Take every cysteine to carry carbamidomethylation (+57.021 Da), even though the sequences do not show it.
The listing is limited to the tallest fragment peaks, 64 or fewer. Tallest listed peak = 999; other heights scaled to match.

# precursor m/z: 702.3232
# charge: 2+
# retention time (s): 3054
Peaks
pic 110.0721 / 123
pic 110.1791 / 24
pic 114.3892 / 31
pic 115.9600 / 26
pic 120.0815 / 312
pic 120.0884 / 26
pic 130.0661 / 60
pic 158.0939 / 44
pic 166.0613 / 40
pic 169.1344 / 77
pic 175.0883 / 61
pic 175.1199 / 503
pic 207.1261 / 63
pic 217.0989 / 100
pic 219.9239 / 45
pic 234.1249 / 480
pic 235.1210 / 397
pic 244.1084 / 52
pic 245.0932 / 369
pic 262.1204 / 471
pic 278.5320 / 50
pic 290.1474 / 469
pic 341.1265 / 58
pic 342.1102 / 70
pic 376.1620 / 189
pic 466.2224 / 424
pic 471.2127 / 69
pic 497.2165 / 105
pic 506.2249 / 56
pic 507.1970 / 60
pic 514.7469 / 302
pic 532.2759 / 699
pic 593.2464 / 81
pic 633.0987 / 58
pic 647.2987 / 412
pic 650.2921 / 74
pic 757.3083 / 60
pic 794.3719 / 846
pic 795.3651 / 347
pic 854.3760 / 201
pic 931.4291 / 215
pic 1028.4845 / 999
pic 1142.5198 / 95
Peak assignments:
175.1199 y1 +R
290.1474 y2 +D
532.2759 y4 +LE
647.2987 y5 +D
794.3719 y6 +F
931.4291 y7 +H
466.2224 y7²⁺
1028.4845 y8 +P
514.7469 y8²⁺
1142.5198 y9 +N
262.1204 b2 +NF
376.1620 b3 +N
158.0939 y1-NH3
244.1084 b2-H2O
245.0932 b2-NH3
593.2464 b5-NH3
234.1249 a2
207.1261 internal PH-CO
235.1210 internal PH
497.2165 internal PHFD
110.0721 Imm-H
120.0815 Imm-F
Leading candidate: NFNPHFDLEDR
Posterior probability: 0.99
Modified residues: none; Elemental formula: C62H86N18O20; Calculated monoisotopic mass: 1402.6266 Da; Intensity explained: 83%; Protein: Neuropilin-1 (NRP1, O14786); Protein positions: 70-80; Protein's organism: Homo sapiens; Order not fixed by the main ion series: N1-F2, L8-E9

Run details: The origin of the sample is Homo sapiens. Note that fragmentation was by HCD.